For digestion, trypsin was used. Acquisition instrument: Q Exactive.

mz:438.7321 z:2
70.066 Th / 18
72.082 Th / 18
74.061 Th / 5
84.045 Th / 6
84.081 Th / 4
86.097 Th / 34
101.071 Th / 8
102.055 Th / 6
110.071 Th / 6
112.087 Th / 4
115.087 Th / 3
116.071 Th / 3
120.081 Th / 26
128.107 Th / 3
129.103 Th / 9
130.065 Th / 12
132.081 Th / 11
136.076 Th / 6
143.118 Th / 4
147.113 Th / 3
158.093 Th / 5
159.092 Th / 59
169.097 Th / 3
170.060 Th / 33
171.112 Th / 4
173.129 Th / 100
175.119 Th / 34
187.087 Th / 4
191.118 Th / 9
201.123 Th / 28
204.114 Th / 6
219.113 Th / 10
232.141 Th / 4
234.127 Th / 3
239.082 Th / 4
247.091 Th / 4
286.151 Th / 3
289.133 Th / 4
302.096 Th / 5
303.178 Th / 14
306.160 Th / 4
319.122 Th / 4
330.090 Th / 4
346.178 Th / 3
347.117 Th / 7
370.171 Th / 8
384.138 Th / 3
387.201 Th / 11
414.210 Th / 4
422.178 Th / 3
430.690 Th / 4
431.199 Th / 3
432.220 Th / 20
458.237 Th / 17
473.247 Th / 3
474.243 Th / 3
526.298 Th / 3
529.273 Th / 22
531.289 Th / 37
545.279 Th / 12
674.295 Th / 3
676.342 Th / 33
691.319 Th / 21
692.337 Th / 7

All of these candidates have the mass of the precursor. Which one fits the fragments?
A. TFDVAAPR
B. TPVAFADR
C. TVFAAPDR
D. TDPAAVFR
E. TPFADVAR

Best fit: C
Matches among the b and y ions: 1 for A, 1 for B, 6 for C, 1 for D and 3 for E.

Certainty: 99%
Fragment matches:
175.119,y1+
387.201,y3+
458.237,y4+
529.273,y5+
676.342,y6+
201.123,b2+
158.093,y1-NH3+
370.171,y3-NH3+
74.061,a1+
173.129,a2+
169.097,internal AP
191.118,internal FA-CO
219.113,internal FA
70.066,imm. P
72.082,imm. V
112.087,imm. R-NH3
120.081,imm. F
Likely interfering peptide: WC(cam)VEAGR (2+), giving y2+ 232.141, y3+ 303.178, b2+ 347.117, y4+ 432.220, y5+ 531.289, y6+ 691.319